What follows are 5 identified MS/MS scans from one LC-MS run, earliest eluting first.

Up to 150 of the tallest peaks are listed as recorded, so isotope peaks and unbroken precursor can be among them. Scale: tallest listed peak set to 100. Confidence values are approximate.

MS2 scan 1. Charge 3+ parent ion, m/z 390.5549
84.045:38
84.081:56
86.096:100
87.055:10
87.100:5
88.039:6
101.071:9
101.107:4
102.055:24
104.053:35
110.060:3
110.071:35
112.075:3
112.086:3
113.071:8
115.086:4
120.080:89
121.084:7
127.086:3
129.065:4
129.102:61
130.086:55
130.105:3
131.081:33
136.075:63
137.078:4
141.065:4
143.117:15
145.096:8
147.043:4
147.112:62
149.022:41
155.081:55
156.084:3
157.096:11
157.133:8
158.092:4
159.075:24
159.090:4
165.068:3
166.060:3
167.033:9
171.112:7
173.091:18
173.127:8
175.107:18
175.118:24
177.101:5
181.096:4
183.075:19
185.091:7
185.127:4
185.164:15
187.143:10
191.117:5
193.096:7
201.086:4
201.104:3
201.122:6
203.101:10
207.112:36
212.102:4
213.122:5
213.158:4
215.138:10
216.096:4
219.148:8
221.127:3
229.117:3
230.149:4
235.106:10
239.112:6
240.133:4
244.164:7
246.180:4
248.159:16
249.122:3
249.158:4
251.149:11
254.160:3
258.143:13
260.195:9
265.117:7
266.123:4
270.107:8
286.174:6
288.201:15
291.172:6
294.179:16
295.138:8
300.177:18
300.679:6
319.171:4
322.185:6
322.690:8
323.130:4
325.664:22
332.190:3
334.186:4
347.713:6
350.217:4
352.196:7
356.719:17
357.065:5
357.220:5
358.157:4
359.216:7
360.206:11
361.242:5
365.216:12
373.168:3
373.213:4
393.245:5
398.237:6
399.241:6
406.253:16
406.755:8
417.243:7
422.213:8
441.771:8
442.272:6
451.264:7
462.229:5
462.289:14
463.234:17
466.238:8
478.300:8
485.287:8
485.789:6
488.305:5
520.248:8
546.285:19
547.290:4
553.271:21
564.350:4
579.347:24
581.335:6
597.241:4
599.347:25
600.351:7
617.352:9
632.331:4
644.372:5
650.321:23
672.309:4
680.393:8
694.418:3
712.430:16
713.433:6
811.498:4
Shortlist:
* EASAVLHTITK [very strong, 99%]
Calculated monoisotopic mass: 1168.6452 Da | Precursor error: -2.0 ppm | Share of listed intensity explained: 40% | Organism: Sparus aurata | Order not fixed by the main ion series: E1-A2
Fragment matches: 84.05 -> immonium E-H2O, 84.08 -> immonium K-NH3, 86.10 -> immonium L/I, 87.10 -> immonium L/I M+1, 101.11 -> immonium K, 102.06 -> a(1), 110.07 -> immonium H, 129.10 -> y(1)-H2O, 130.09 -> y(1)-NH3, 130.11 -> y(1)-H2O M+1, 147.11 -> y(1), 173.09 -> a(2), 183.08 -> b(2)-H2O, 201.09 -> b(2), 230.15 -> y(2)-H2O, 240.13 -> internal SAV-H2O, 248.16 -> y(2), 258.14 -> internal SAV, 270.11 -> b(3)-H2O, 291.17 -> y(5)-H2O++, 300.18 -> y(5)++, 300.68 -> y(5)++ M+1, 334.19 -> internal LHT-H2O, 347.71 -> y(6)-H2O++, 350.22 -> internal VLH, 352.20 -> internal LHT, 356.72 -> y(6)++, 357.22 -> y(6)++ M+1, 361.24 -> y(3), 406.25 -> y(7)++, 406.76 -> y(7)++ M+1, 441.77 -> y(8)++, 442.27 -> y(8)++ M+1, 451.26 -> internal VLHT, 462.29 -> y(4), 485.29 -> y(9)++, 485.79 -> y(9)++ M+1, 581.34 -> y(5)-H2O, 599.35 -> y(5), 600.35 -> y(5) M+1, 694.42 -> y(6)-H2O, 712.43 -> y(6), 713.43 -> y(6) M+1, 811.50 -> y(7)

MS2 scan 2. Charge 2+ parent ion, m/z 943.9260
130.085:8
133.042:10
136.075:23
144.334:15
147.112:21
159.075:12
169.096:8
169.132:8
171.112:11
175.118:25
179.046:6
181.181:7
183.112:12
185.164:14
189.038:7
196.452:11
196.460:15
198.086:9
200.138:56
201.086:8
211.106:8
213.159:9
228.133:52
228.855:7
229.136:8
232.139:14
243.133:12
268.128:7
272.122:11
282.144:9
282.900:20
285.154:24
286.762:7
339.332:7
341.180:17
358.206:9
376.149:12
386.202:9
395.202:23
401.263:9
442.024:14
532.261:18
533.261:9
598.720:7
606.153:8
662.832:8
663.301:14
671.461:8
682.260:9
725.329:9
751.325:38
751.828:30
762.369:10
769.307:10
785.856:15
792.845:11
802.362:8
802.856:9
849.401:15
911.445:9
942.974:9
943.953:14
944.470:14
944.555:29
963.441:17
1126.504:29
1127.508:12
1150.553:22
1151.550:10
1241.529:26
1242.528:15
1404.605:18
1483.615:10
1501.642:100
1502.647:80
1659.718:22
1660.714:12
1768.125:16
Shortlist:
* NLGTPYDYNSVMHYGR [very strong, 99%]
Calculated monoisotopic mass: 1885.8417 Da | Precursor error: -2.3 ppm | Share of listed intensity explained: 60% | Organism: Sparus aurata | Order not fixed by the main ion series: N1-L2
Fragment matches: 136.08 -> immonium Y, 159.08 -> internal GT, 171.11 -> internal LG, 175.12 -> y(1), 200.14 -> a(2), 211.11 -> b(2)-NH3, 228.13 -> b(2), 229.14 -> b(2) M+1, 232.14 -> y(2), 268.13 -> b(3)-NH3, 285.15 -> b(3), 358.21 -> a(4), 376.15 -> internal PYD, 386.20 -> b(4), 395.20 -> y(3), 532.26 -> y(4), 533.26 -> y(4) M+1, 663.30 -> y(5), 751.33 -> y(12)++, 751.83 -> y(12)++ M+1, 762.37 -> y(6), 792.85 -> y(13)-H2O++, 849.40 -> y(7), 963.44 -> y(8), 1126.50 -> y(9), 1127.51 -> y(9) M+1, 1241.53 -> y(10), 1242.53 -> y(10) M+1, 1404.61 -> y(11), 1501.64 -> y(12), 1502.65 -> y(12) M+1, 1659.72 -> y(14), 1660.71 -> y(14) M+1

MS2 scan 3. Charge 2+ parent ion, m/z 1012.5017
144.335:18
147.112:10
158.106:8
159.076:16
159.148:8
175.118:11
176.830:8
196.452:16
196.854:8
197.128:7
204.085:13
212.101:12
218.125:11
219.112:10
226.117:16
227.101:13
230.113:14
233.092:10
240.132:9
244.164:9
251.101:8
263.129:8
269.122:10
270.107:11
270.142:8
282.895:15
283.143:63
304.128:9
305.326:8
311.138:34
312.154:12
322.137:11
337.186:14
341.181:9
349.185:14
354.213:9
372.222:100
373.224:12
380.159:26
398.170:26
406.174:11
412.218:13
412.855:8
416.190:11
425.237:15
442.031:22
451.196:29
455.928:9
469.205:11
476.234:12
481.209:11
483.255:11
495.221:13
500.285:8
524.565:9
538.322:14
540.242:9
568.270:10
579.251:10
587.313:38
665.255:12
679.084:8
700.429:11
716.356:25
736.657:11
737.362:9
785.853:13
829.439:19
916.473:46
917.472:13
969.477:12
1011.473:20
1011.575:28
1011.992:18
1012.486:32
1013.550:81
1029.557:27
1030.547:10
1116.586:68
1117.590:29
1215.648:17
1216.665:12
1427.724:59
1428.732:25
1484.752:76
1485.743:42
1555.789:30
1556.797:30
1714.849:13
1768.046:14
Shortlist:
* FYSAAGPDVSLSLESQPQK [very strong, 99%]
Calculated monoisotopic mass: 2022.9898 Da | Precursor error: -0.5 ppm | Share of listed intensity explained: 59% | Organism: Sparus aurata | Order not fixed by the main ion series: F1-Y2, P7-D8, P17-Q18
Fragment matches: 147.11 -> y(1), 159.08 -> internal SA, 212.10 -> internal SAA-H2O, 226.12 -> internal QP, 230.11 -> internal SAA, 233.09 -> internal YS-H2O, 251.10 -> internal YS, 270.11 -> internal GPD, 283.14 -> a(2), 304.13 -> internal YSA-H2O, 311.14 -> b(2), 312.15 -> internal PDV, 322.14 -> internal YSA, 354.21 -> y(3)-H2O, 372.22 -> y(3), 373.22 -> y(3) M+1, 380.16 -> b(3)-H2O, 398.17 -> b(3), 451.20 -> b(4)-H2O, 469.21 -> b(4), 483.26 -> y(4)-NH3, 500.29 -> y(4), 540.24 -> b(5), 579.25 -> b(6)-H2O, 587.31 -> y(5), 716.36 -> y(6), 829.44 -> y(7), 916.47 -> y(8), 917.47 -> y(8) M+1, 1029.56 -> y(9), 1116.59 -> y(10), 1117.59 -> y(10) M+1, 1215.65 -> y(11), 1427.72 -> y(13), 1428.73 -> y(13) M+1, 1484.75 -> y(14), 1485.74 -> y(14) M+1, 1555.79 -> y(15), 1556.80 -> y(15) M+1

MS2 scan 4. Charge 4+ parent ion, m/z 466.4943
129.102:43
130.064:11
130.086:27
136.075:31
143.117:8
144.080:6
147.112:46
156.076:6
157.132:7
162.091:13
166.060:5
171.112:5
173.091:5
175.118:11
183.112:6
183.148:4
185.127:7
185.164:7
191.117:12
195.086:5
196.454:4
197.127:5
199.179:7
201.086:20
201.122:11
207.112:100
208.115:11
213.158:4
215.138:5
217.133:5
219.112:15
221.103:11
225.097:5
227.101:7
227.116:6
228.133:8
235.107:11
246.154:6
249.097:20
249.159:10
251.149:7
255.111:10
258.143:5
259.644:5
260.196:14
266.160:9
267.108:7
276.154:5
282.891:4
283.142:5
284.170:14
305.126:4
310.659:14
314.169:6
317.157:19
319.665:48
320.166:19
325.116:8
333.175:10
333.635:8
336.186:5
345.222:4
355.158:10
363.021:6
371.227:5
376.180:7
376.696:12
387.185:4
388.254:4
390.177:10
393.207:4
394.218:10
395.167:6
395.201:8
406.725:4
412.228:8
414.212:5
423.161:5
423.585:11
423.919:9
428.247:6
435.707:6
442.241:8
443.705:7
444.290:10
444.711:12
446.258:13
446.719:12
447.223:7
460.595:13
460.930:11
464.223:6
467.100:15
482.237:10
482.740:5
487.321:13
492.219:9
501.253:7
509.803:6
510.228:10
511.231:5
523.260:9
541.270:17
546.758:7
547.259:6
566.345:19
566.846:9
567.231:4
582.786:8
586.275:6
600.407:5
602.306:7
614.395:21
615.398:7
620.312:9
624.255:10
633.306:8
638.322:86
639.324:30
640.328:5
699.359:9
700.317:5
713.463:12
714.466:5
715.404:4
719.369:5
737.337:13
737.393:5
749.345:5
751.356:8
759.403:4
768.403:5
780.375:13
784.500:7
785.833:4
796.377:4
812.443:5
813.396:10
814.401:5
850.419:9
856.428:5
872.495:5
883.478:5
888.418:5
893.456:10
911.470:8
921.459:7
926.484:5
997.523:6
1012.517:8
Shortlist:
* NPFFHGIIAEVPEQHK [very strong, 99%]
Calculated monoisotopic mass: 1861.9475 Da | Precursor error: +0.3 ppm | Share of listed intensity explained: 31% | Organism: Sparus aurata | Order not fixed by the main ion series: N1-G6
Fragment matches: 129.10 -> y(1)-H2O, 130.09 -> y(1)-NH3, 147.11 -> y(1), 266.16 -> y(2)-H2O, 284.17 -> y(2), 310.66 -> y(5)-H2O++, 314.17 -> internal IAE, 319.67 -> y(5)++, 320.17 -> y(5)++ M+1, 355.16 -> internal PEQ, 394.22 -> y(3)-H2O, 395.17 -> internal EQH, 395.20 -> y(3)-NH3, 412.23 -> y(3), 492.22 -> internal PEQH, 523.26 -> y(4)-H2O, 541.27 -> y(4), 586.28 -> internal PFFHG, 620.31 -> y(5)-H2O, 638.32 -> y(5), 639.32 -> y(5) M+1, 640.33 -> y(5) M+2, 699.36 -> internal PFFHGI, 700.32 -> b(6), 737.39 -> y(6), 796.38 -> b(7)-NH3, 813.40 -> b(7), 814.40 -> b(7) M+1, 926.48 -> b(8), 997.52 -> b(9)

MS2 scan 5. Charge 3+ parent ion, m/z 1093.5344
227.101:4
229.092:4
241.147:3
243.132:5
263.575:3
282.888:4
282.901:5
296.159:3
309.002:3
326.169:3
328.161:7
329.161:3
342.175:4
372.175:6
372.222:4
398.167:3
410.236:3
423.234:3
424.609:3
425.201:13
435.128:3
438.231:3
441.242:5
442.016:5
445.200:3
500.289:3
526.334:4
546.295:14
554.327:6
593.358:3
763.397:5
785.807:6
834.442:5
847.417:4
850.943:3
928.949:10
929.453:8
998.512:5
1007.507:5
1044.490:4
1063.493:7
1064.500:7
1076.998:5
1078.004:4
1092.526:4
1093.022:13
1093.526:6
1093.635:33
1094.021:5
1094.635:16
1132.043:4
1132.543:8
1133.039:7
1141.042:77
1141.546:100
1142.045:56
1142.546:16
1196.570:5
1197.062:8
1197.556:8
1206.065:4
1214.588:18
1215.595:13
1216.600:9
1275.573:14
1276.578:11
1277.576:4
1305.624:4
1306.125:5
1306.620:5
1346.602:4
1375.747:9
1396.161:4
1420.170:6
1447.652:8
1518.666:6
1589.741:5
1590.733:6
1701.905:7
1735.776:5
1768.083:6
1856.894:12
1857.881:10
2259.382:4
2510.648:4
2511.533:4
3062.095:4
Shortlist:
* VNNLLDSLEPPTEPGLAATAPDSESVDGREGK [strong, 90%]
Calculated monoisotopic mass: 3277.5950 Da | Precursor error: -4.2 ppm | Share of listed intensity explained: 64% | Organism: Sparus aurata | Order not fixed by the main ion series: V1-N3, S7-E9, P10-E13, P14-L16, P21-D22, S23-E24, S25-D27, G28-K32
Fragment matches: 227.10 -> internal EP, 229.09 -> internal NN, 243.13 -> internal LE, 296.16 -> internal PPT, 328.16 -> b(3), 329.16 -> b(3) M+1, 342.18 -> internal NNL, 410.24 -> internal PGLAA, 423.23 -> b(4)-H2O, 425.20 -> internal EPPT, 441.24 -> b(4), 526.33 -> a(5), 546.30 -> y(5), 554.33 -> b(5), 847.42 -> y(8), 928.95 -> y(19)++, 929.45 -> y(19)++ M+1, 998.51 -> b(9), 1063.49 -> y(10), 1064.50 -> y(10) M+1, 1093.53 -> precursor+++, 1132.04 -> y(23)-H2O++, 1132.54 -> y(23)-NH3++, 1133.04 -> y(23)-NH3++ M+1, 1141.04 -> y(23)++, 1141.55 -> y(23)++ M+1, 1142.05 -> y(23)++ M+2, 1142.55 -> y(23)++ M+3, 1196.57 -> y(24)-H2O++, 1197.06 -> y(24)-H2O++ M+1, 1197.56 -> y(24)-H2O++ M+2, 1275.57 -> y(12), 1276.58 -> y(12) M+1, 1277.58 -> y(12) M+2, 1305.62 -> y(26)++, 1306.13 -> y(26)++ M+1, 1306.62 -> y(26)++ M+2, 1346.60 -> y(13), 1447.65 -> y(14), 1589.74 -> y(16), 1590.73 -> y(16) M+1, 1856.89 -> y(19)

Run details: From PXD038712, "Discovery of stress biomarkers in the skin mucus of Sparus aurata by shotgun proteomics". Sample source (organism): Sparus aurata. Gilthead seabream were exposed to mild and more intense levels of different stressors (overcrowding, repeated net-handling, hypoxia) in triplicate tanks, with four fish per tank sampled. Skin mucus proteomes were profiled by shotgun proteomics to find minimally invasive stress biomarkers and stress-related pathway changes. Experimental condition: material: skin mucus; treatment: hypoxia. Protease: trypsin. Mass spectrometer: Q Exactive.